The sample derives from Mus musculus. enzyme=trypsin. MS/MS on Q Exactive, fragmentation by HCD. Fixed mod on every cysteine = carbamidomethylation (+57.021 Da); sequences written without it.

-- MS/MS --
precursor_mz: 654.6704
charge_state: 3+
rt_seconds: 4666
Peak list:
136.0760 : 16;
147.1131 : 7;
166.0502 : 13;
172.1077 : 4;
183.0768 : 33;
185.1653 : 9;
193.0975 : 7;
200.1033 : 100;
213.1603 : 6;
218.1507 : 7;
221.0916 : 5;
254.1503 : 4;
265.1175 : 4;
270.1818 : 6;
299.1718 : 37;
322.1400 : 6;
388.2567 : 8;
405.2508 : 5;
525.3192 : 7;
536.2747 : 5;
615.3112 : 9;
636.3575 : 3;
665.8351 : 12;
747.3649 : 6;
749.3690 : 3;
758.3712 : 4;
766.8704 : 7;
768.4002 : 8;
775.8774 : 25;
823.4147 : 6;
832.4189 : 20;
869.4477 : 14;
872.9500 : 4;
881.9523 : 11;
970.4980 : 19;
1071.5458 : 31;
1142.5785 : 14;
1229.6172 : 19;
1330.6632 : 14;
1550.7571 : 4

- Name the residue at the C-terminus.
  Lysine (K)

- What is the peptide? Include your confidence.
  AQVLGYTSATTTDQHGLAK, very strong

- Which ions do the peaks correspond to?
  136.0760 [Imm-Y]; 147.1131 [y1]; 172.1077 [a2]; 183.0768 [b2-17]; 185.1653 [int VL-28]; 193.0975 [int GY-28]; 200.1033 [b2]; 213.1603 [int VL]; 218.1507 [y2]; 221.0916 [int GY]; 265.1175 [int YT]; 270.1818 [int VLG]; 299.1718 [b3]; 322.1400 [int GYT]; 388.2567 [y4]; 525.3192 [y5]; 536.2747 [y10^2+]; 615.3112 [y12^2+]; 665.8351 [y13^2+]; 747.3649 [y14^2+]; 766.8704 [y15-18^2+]; 768.4002 [y7]; 775.8774 [y15^2+]; 823.4147 [y16-18^2+]; 832.4189 [y16^2+]; 869.4477 [y8]; 872.9500 [y17-18^2+]; 881.9523 [y17^2+]; 970.4980 [y9]; 1071.5458 [y10]; 1142.5785 [y11]; 1229.6172 [y12]; 1330.6632 [y13]; 1550.7571 [y15]

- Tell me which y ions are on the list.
  y1, y2, y4, y5, y7, y8, y9, y10, y11, y12, y13, y14, y15, y16 and y17.

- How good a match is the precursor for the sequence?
  Referenced to the computed m/z of 654.6691, the error is +2.0 ppm.

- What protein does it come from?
  Murinoglobulin-2 (Mug2, P28666), residues 378 to 396.